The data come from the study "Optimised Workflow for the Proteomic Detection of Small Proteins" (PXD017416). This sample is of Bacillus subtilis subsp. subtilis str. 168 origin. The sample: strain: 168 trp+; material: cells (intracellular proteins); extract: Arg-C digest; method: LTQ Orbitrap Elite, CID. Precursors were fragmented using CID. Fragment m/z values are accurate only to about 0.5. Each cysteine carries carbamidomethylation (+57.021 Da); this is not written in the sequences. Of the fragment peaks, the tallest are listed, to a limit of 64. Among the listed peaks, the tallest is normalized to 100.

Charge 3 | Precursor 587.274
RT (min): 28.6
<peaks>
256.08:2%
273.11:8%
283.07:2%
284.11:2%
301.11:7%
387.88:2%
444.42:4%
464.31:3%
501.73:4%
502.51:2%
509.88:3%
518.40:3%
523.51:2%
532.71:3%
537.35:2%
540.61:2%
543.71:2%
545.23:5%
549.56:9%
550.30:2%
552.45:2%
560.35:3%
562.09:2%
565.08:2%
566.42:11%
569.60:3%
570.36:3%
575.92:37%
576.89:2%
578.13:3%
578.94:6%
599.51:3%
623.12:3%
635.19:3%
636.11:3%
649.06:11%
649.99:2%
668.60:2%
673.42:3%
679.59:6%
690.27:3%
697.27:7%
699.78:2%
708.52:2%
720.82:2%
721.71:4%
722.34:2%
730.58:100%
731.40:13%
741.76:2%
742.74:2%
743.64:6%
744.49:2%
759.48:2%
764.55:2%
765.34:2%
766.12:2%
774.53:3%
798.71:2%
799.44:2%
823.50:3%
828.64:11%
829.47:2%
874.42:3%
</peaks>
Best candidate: NWYVVHTYSGYENK
P(correct): 99%
Matched intensity: 56%
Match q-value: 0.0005
Species: Bacillus subtilis
Precursor neutral mass: 1758.800 Da
Order taken from the database: V5-H6, T7-Y8, G10-K14
Peak annotations: 273.11 [a2]; 283.07 [b2-H2O]; 301.11 [b2]; 464.31 [b3]; 545.23 [b4-H2O]; 549.56 [y13³⁺ or y9²⁺]; 575.92 [b9²⁺]; 599.51 [y10²⁺]; 649.06 [y11²⁺]; 697.27 [y6]; 730.58 [y12²⁺]; 799.44 [b6]; 823.50 [y13²⁺]